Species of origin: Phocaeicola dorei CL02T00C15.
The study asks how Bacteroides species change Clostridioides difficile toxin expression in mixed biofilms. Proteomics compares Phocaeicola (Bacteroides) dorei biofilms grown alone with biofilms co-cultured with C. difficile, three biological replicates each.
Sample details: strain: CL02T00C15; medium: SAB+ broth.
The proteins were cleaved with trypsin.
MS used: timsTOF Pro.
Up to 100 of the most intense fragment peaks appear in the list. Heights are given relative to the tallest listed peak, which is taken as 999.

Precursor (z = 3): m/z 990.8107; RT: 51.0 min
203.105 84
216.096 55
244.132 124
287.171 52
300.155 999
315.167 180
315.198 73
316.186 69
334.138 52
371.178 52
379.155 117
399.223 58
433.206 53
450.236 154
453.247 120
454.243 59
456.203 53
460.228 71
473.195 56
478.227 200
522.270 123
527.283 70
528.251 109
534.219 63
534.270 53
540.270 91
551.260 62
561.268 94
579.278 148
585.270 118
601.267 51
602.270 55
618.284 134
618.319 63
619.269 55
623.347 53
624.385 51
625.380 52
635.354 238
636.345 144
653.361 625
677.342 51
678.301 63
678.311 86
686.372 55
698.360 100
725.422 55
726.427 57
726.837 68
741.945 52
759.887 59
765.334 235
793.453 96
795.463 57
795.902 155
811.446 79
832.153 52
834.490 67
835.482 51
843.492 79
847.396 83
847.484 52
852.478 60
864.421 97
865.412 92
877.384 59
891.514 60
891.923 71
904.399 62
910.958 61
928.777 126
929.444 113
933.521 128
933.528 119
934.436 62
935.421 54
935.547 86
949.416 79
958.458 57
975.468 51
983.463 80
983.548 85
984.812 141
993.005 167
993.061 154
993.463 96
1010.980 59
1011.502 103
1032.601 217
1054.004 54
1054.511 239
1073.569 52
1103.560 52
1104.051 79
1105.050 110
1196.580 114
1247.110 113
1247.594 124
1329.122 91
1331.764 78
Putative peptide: VSGAYTGEVSAEMVASTGAEYVILGHSER
Confidence: probable, 90%
Formula: C127H200N34O46S
Monoisotopic mass: 2969.4077 Da
Error: +0.9 ppm
Explained intensity: 26%
Backbone bonds with an ion: 13 of 28
Organism: Phocaeicola dorei
Observed mass: 2969.410 Da
Residues whose order the peaks leave open: V1-S2, G7-E8, S10-A15, S16-E20, Y21-V22, H26-R29
Assigned peaks: {"int. SGA": 216.096, "b3": 244.132, "a4": 287.171, "b4": 315.167, "a5": 450.236, "b5-H2O": 460.228, "b5": 478.227, "y4": 528.251, "b6-H2O": 561.268, "b6": 579.278, "y5": 585.270, "b7-H2O": 618.284, "y6": 698.360, "y14²⁺": 759.887, "b8": 765.334, "y7": 811.446, "b9": 864.421, "y27³⁺": 928.777, "precursor-H2O³⁺": 984.812, "y20²⁺": 1054.004, "y9": 1073.569, "y21²⁺": 1103.560, "y23²⁺": 1196.580, "y24²⁺": 1247.110}